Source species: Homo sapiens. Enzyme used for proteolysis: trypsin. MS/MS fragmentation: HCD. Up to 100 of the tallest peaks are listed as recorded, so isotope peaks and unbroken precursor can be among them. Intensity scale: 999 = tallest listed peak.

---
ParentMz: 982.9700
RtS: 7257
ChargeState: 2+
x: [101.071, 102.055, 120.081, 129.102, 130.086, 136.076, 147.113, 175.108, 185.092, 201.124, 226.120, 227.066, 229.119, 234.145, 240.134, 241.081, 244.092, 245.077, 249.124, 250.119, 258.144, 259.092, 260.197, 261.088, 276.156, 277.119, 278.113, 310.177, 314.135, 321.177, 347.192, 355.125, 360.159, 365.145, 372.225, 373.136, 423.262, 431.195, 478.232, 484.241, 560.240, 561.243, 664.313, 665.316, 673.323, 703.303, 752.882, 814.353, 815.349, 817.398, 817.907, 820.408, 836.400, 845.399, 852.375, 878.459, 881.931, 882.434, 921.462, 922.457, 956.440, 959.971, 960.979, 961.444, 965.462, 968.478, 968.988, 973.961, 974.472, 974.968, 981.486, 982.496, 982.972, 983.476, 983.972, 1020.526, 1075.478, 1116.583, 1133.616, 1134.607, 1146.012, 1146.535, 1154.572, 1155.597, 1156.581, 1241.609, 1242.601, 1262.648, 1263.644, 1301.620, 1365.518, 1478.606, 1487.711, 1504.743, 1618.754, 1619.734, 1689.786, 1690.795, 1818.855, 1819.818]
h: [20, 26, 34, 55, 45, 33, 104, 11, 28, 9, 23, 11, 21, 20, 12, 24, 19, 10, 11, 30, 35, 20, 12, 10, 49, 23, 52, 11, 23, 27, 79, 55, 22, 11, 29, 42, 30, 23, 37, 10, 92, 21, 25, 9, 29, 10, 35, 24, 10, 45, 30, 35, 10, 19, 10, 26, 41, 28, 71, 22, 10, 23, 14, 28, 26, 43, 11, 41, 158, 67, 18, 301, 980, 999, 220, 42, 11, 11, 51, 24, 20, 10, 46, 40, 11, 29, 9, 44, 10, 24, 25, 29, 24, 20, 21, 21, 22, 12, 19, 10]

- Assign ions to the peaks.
  precursor^2+ 13C at 983.476 | precursor^2+ at 982.972 | precursor^2+ 13C2 at 983.972 | precursor-NH3^2+ at 974.472 | y1 at 147.113 | y3 at 347.192 | y7 at 921.462 | precursor-NH3^2+ 13C at 974.968 | internal EEN-H2O at 355.125 | y1-H2O at 129.102 | y9 at 1133.616 | y2 at 276.156 | y1-NH3 at 130.086 | y13^2+ at 817.398 | y10 at 1262.648 | y8 at 1020.526 | internal EEN at 373.136 | precursor-H2O^2+ at 973.961 | y14^2+ at 881.931 | y4 at 478.232 | y2-H2O at 258.144 | y6 at 820.408 | y12^2+ at 752.882 | y13^2+ 13C at 817.907 | b2-H2O at 185.092 | y14^2+ 13C at 882.434 | imm. E at 102.055 | y5 at 664.313 | b12 at 1487.711 | internal EE-H2O at 241.081 | b11 at 1301.620 | b3-H2O at 314.135 | y7 13C at 922.457 | b14 at 1689.786 | b13 at 1618.754 | y12 at 1504.743 | internal EE at 259.092 | imm. Q at 101.071 | b15 at 1818.855 | b14^2+ at 845.399 | internal EN at 244.092 | b14 13C at 1690.795 | y9-NH3 at 1116.583 | a2 at 175.108 | y10 13C at 1263.644 | b14-H2O^2+ at 836.400 | y5 13C at 665.316 | internal VT at 201.124

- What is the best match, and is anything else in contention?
  1) TTEENQELVTRWMAEK | high

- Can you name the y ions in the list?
  y1, y2, y3, y4, y5, y6, y7, y8, y9, y10, y12, y13 and y14.

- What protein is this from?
  Autophagy-related protein 16-1 (ATG16L1, Q676U5), residues 183 to 198.